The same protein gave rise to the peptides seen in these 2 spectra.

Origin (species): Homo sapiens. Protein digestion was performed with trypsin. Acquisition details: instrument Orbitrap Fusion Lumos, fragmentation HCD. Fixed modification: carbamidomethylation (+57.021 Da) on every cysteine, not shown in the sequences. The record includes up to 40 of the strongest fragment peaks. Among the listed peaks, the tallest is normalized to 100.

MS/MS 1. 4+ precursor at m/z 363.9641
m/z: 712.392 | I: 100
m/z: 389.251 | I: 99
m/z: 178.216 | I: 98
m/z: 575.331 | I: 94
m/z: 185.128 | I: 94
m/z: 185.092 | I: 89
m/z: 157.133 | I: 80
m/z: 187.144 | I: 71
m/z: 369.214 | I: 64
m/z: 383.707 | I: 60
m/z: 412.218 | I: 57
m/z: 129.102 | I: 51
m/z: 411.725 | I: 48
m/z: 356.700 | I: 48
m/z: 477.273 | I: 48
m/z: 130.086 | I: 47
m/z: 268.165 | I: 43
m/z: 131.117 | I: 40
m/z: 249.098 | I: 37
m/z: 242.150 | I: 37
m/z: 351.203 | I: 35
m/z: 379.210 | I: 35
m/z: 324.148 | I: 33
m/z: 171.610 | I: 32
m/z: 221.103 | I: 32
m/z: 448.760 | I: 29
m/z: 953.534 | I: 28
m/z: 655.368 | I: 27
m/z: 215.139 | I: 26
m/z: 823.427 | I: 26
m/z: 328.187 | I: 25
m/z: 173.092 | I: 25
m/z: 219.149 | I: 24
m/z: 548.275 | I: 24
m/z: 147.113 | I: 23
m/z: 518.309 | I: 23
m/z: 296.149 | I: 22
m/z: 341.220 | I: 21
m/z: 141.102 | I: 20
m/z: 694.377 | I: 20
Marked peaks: 147.113 is y1 +K | 389.251 is y2 +K(gg) | 575.331 is y3 +W | 712.392 is y4 +H | 356.700 is y4²⁺ | 953.534 is y6 +LQ | 477.273 is y6²⁺ | 185.128 is b2 +LA | 129.102 is y1-H2O | 130.086 is y1-NH3 | 694.377 is y4-H2O | 823.427 is y5-NH3 | 412.218 is y5-NH3²⁺ | 268.165 is b3-H2O | 369.214 is b4-H2O | 157.133 is a2 | 173.092 is int AT | 187.144 is int TI-CO | 215.139 is int TI | 242.150 is int LQ | 296.149 is int HW-CO | 324.148 is int HW | 379.210 is int LQH
Potential peptides:
1. LATTILQHWK(gg)K [0.99]

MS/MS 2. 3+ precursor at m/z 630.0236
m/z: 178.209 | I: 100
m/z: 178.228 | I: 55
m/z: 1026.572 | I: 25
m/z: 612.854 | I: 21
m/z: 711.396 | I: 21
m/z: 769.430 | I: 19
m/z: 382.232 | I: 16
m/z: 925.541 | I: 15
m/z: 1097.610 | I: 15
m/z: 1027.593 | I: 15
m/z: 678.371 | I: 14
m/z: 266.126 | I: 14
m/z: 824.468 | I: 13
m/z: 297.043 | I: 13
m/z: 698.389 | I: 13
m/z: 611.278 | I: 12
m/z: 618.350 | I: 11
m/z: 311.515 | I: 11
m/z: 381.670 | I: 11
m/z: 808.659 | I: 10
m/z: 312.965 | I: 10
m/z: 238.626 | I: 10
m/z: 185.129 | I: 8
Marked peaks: 711.396 is y5 | 824.468 is y6 +I | 925.541 is y7 +T | 1026.572 is y8 +T | 1097.610 is y9 +A | 266.126 is b2 +HQ | 678.371 is b5 +GLK(gg) | 769.430 is b13-H2O²⁺
Potential peptides:
1. HQGLK(gg)LATTILQHWK [0.99]

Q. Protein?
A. DNA-dependent protein kinase catalytic subunit (PRKDC, P78527).